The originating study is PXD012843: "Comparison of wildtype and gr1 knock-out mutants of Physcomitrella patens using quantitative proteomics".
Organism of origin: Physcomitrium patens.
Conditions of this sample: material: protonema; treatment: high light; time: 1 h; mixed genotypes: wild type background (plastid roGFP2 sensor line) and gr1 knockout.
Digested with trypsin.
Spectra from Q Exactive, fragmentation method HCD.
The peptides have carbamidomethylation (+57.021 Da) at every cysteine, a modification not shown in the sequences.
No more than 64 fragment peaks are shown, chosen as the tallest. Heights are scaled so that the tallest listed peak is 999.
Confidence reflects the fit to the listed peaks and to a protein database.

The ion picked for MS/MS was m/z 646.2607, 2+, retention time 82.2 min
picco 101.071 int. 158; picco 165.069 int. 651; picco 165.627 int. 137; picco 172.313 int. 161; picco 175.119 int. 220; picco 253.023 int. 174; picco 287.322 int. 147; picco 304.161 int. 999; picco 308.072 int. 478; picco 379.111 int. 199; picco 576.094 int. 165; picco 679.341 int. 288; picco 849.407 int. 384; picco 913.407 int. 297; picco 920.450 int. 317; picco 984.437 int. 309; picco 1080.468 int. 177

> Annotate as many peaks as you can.
175.119 y1, 304.161 y2, 679.341 y5, 913.407 y7, 984.437 y8, 308.072 b2, 379.111 b3, 849.407 y7-CH4SO, 920.450 y8-CH4SO

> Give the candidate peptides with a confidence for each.
M[+15.9949]CASM[+15.9949]FIDER (0.99)